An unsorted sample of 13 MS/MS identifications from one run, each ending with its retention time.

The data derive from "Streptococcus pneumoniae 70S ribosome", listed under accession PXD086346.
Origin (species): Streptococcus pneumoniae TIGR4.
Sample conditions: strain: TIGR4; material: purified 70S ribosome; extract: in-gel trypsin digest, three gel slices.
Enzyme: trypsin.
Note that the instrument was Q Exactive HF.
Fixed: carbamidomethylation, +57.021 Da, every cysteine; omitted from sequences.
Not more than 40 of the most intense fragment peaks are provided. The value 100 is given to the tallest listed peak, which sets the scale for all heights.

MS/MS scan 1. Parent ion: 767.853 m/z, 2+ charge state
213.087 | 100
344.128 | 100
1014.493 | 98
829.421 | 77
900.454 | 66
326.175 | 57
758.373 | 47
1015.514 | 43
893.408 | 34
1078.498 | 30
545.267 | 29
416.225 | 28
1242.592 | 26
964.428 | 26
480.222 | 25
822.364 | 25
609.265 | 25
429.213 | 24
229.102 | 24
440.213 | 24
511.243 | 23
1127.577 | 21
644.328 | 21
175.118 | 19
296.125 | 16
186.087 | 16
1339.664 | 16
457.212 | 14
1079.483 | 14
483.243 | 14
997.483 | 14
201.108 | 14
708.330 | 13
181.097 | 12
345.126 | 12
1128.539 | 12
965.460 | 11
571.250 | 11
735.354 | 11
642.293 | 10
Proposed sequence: MPDLNAANVESAM[Oxidation]R
ID confidence: 0.99
What each peak is:
  175.118 y1
  201.108 a2
  229.102 b2
  344.128 b3
  416.225 y4-CH4SO
  429.213 a4
  440.213 int. PDLN
  457.212 b4
  480.222 y4
  545.267 y5-CH4SO
  571.250 b5
  609.265 y5
  642.293 b6
  708.330 y6
  758.373 y7-CH4SO
  822.364 y7
  893.408 y8
  900.454 y9-CH4SO
  1014.493 y10-CH4SO
  1078.498 y10
  1127.577 y11-CH4SO
  1339.664 y13-CH4SO
Retention time: 52.9 min

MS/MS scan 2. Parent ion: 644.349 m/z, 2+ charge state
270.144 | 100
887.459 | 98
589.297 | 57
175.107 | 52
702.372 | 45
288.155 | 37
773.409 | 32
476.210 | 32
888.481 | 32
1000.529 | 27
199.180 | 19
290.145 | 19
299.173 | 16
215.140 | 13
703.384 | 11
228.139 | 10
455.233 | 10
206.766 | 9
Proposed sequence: SSLINAILGEDR
ID confidence: 0.99
What each peak is:
  270.144 b3-H2O
  288.155 b3
  290.145 y2
  299.173 int. INA
  476.210 y4
  589.297 y5
  702.372 y6
  773.409 y7
  887.459 y8
  1000.529 y9
Retention time: 82.6 min

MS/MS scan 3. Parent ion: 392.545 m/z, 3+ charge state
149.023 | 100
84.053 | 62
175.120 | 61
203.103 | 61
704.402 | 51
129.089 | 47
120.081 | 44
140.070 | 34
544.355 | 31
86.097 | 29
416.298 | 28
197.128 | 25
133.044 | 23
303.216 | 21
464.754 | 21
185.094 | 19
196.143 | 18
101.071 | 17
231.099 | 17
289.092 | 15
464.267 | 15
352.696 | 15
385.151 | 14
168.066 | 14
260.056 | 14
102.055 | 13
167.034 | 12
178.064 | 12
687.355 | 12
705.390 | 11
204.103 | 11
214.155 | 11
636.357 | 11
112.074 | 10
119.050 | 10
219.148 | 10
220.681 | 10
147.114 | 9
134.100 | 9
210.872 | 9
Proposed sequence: TEQLCQLKR
ID confidence: 0.99
What each peak is:
  86.097 imm. L/I
  101.071 imm. Q
  102.055 imm. E
  133.044 imm. C(cam)
  175.120 y1
  203.103 a2
  231.099 b2
  303.216 y2
  352.696 y5^2
  416.298 y3
  464.754 y7-NH3^2
  544.355 y4
  687.355 y5-NH3
Retention time: 35.7 min

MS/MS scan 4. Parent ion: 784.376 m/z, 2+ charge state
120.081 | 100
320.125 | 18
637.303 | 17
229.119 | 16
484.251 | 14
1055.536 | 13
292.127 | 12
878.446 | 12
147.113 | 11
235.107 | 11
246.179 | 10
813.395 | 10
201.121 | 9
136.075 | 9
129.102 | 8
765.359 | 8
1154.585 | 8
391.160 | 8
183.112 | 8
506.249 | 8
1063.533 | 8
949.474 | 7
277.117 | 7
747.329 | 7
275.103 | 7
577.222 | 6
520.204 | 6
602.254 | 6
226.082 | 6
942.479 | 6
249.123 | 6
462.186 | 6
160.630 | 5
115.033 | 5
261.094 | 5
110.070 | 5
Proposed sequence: IDFENAIQMMEVK
ID confidence: 0.99
What each peak is:
  120.081 imm. F
  129.102 y1-H2O
  147.113 y1
  201.121 a2
  229.119 b2
  246.179 y2
  249.123 int. FE-CO
  277.117 int. FE
  391.160 int. FEN
  602.254 b5-NH3
  637.303 y5
  765.359 y6
  878.446 y7
  949.474 y8
  1063.533 y9
Retention time: 87.1 min

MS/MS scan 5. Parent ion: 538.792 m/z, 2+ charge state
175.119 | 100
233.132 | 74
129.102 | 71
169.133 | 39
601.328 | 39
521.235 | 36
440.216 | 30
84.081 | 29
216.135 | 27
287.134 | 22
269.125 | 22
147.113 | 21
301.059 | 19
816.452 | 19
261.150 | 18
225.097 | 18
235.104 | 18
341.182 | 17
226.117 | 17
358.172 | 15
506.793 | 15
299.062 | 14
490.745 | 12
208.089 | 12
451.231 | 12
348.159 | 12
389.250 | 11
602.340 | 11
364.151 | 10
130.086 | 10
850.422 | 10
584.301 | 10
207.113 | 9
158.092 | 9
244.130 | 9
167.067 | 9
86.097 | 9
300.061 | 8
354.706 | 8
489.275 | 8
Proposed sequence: M[Oxidation]ISKPDKNK
ID confidence: 0.99
What each peak is:
  84.081 imm. K-NH3
  86.097 imm. L/I
  129.102 y1-H2O
  130.086 y1-NH3
  147.113 y1
  233.132 a2
  244.130 y2-NH3
  341.182 int. KPD
  348.159 b3
  358.172 int. DKN
  389.250 y3
  506.793 parent-CH4SO^2
  584.301 y5-NH3
  601.328 y5
  816.452 y7
Retention time: 12.5 min

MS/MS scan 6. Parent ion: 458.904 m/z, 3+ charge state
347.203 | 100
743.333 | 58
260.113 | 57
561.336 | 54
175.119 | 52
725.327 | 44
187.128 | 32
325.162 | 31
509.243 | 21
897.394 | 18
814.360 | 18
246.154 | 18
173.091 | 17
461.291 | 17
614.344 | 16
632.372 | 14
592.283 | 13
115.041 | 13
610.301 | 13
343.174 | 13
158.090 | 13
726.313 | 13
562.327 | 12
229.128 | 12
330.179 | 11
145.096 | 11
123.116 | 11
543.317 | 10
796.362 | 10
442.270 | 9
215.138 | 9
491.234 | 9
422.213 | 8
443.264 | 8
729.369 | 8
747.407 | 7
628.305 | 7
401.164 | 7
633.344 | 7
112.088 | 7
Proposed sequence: EGRPSTDATLTAR
ID confidence: 0.99
What each peak is:
  112.088 imm. R-NH3
  145.096 int. AT-CO
  158.090 y1-NH3
  173.091 int. AT
  175.119 y1
  215.138 int. TL
  229.128 y2-NH3
  246.154 y2
  325.162 b3-H2O
  330.179 y3-NH3
  343.174 b3
  347.203 y3
  401.164 int. PSTD
  422.213 b4-H2O
  442.270 y4-H2O
  443.264 y4-NH3
  509.243 b5-H2O
  543.317 y5-H2O
  561.336 y5
  592.283 b12-NH3^2
  610.301 b6-H2O
  628.305 b6
  632.372 y6
  725.327 b7-H2O
  726.313 b7-NH3
  743.333 b7
  747.407 y7
  796.362 b8-H2O
  814.360 b8
  897.394 b9-H2O
Retention time: 29.6 min

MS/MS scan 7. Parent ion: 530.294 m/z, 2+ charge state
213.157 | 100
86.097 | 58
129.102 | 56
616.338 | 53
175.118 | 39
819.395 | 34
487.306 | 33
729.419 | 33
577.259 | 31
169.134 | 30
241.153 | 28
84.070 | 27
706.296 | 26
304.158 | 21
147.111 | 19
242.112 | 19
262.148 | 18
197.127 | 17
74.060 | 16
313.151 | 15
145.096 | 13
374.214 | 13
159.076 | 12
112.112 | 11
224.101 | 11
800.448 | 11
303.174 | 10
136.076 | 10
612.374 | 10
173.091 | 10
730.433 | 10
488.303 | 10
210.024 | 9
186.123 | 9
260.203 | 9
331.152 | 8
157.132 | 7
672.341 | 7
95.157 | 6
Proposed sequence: GTTAIELAQR
ID confidence: 0.99
What each peak is:
  74.060 imm. T
  86.097 imm. L/I
  159.076 b2
  175.118 y1
  242.112 b3-H2O
  303.174 y2
  313.151 b4-H2O
  374.214 y3
  487.306 y4
  616.338 y5
  729.419 y6
  800.448 y7
Retention time: 44.0 min

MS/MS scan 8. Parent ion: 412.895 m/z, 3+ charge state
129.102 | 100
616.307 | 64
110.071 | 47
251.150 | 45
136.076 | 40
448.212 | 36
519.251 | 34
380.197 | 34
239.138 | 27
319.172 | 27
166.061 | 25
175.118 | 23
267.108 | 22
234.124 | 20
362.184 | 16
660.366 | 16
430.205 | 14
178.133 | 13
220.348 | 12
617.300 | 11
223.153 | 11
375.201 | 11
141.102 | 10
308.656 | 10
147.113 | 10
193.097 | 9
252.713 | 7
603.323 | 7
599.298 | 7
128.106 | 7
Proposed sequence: LHELKPAEGSR
ID confidence: 0.99
What each peak is:
  110.071 imm. H
  175.118 y1
  223.153 a2
  251.150 b2
  267.108 int. HE
  308.656 y6^2
  319.172 y3
  362.184 b3-H2O
  375.201 y10^3
  380.197 b3
  430.205 y4-H2O
  448.212 y4
  519.251 y5
  616.307 y6
Retention time: 29.3 min

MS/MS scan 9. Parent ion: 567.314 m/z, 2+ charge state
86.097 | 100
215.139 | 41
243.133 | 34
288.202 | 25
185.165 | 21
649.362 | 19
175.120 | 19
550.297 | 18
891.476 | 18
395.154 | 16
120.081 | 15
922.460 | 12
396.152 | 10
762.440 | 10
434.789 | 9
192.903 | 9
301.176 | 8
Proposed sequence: IEELVEFVR
ID confidence: 0.99
What each peak is:
  86.097 imm. L/I
  120.081 imm. F
  175.120 y1
  215.139 a2
  243.133 b2
  550.297 y4
  649.362 y5
  762.440 y6
  891.476 y7
Retention time: 69.1 min

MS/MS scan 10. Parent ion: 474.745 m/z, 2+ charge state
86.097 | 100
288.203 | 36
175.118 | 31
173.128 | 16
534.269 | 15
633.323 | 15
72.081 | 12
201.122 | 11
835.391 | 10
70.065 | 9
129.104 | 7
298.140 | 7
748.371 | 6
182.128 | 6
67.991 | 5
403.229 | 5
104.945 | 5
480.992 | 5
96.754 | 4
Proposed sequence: ISDVMLDR
ID confidence: 0.99
What each peak is:
  72.081 imm. V
  86.097 imm. L/I
  173.128 a2
  175.118 y1
  201.122 b2
  298.140 b3-H2O
  403.229 y3
  534.269 y4
  748.371 y6
  835.391 y7
Retention time: 48.3 min

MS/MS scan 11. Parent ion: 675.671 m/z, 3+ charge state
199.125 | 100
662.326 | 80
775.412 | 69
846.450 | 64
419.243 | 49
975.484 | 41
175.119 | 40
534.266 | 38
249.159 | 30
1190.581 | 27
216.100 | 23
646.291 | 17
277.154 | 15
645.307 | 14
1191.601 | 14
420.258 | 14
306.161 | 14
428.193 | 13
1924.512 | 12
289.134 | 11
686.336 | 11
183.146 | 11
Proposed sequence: IYGTASEISQEALQDIMR
ID confidence: 0.99
What each peak is:
  175.119 y1
  216.100 int. SQ
  249.159 a2
  277.154 b2
  289.134 y2-NH3
  306.161 y2
  419.243 y3
  534.266 y4
  645.307 y5-NH3
  662.326 y5
  775.412 y6
  846.450 y7
  975.484 y8
  1190.581 y10
Retention time: 84.9 min

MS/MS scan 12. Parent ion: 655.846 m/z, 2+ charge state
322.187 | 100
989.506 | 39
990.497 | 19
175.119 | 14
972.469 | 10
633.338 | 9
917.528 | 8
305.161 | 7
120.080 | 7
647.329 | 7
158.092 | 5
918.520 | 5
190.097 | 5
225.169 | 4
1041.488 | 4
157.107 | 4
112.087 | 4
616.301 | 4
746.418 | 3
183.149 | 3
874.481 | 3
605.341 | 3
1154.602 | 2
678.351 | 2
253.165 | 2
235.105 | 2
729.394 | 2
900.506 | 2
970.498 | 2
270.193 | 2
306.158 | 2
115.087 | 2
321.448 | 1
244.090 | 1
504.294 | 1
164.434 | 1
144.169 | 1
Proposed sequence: RLAYEIQDFR
ID confidence: 0.99
What each peak is:
  112.087 imm. R-NH3
  120.080 imm. F
  157.107 y1-H2O
  158.092 y1-NH3
  175.119 y1
  253.165 b2-NH3
  270.193 b2
  305.161 y2-NH3
  322.187 y2
  504.294 b4
  605.341 a5
  616.301 b5-NH3
  633.338 b5
  647.329 parent-NH3^2
  678.351 y5
  729.394 b6-NH3
  746.418 b6
  874.481 b7
  972.469 b8-NH3
  989.506 b8
  1041.488 y8
  1154.602 y9
Retention time: 59.3 min

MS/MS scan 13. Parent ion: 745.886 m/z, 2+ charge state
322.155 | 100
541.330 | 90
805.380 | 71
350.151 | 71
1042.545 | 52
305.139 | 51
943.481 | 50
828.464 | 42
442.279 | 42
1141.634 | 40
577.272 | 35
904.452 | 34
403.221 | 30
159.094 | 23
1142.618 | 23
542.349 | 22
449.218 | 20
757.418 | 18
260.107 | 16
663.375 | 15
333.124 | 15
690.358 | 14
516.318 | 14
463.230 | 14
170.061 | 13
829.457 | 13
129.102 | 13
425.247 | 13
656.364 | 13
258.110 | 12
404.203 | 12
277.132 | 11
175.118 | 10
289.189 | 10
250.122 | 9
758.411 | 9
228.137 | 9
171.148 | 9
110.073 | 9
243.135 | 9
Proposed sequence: WYVVDATDVPLGR
ID confidence: 0.99
What each peak is:
  159.094 imm. W
  175.118 y1
  322.155 a2
  350.151 b2
  425.247 y4-NH3
  442.279 y4
  449.218 b3
  656.364 y6
  757.418 y7
  828.464 y8
  943.481 y9
  1042.545 y10
  1141.634 y11
Retention time: 71.3 min